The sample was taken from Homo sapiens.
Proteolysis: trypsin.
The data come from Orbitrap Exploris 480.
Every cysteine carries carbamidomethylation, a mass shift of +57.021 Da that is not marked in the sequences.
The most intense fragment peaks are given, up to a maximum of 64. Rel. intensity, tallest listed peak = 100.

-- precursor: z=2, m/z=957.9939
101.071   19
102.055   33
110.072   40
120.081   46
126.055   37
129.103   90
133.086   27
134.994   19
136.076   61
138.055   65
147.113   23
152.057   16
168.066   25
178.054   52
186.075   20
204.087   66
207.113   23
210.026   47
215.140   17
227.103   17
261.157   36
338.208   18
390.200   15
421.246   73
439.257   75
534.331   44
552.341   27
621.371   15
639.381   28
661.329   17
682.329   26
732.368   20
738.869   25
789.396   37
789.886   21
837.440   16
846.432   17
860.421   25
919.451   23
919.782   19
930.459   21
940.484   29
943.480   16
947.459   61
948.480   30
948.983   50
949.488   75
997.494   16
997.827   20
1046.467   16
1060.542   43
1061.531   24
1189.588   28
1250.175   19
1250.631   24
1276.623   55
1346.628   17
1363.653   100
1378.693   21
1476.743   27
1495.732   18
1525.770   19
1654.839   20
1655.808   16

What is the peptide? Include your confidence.
(pyro)-QLLTLSSELSQARDENK [secure]

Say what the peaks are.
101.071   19 Imm-Q
102.055   33 Imm-E
110.072   40 n/a
120.081   46 n/a
126.055   37 n/a
129.103   90 y1-H2O
133.086   27 n/a
134.994   19 n/a
136.076   61 n/a
138.055   65 n/a
147.113   23 y1
152.057   16 n/a
168.066   25 n/a
178.054   52 n/a
186.075   20 n/a
204.087   66 n/a
207.113   23 b2-H2O
210.026   47 n/a
215.140   17 internal-LT
227.103   17 n/a
261.157   36 y2
338.208   18 b3
390.200   15 y3
421.246   73 b4-H2O
439.257   75 b4
534.331   44 b5-H2O
552.341   27 b5
621.371   15 b6-H2O
639.381   28 b6
661.329   17 y5
682.329   26 y12^2
732.368   20 y6
738.869   25 y13^2
789.396   37 y14^2
789.886   21 n/a
837.440   16 b8-H2O
846.432   17 n/a
860.421   25 y7
919.451   23 n/a
919.782   19 n/a
930.459   21 n/a
940.484   29 n/a
943.480   16 n/a
947.459   61 y8
948.480   30 n/a
948.983   50 precursor-H2O^2
949.488   75 precursor-NH3^2
997.494   16 n/a
997.827   20 n/a
1046.467   16 n/a
1060.542   43 y9
1061.531   24 n/a
1189.588   28 y10
1250.175   19 n/a
1250.631   24 n/a
1276.623   55 y11
1346.628   17 y12-NH3
1363.653   100 y12
1378.693   21 n/a
1476.743   27 y13
1495.732   18 n/a
1525.770   19 n/a
1654.839   20 b15
1655.808   16 n/a

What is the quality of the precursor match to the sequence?
The error is +2.0 ppm, given a calculated m/z of 957.9920.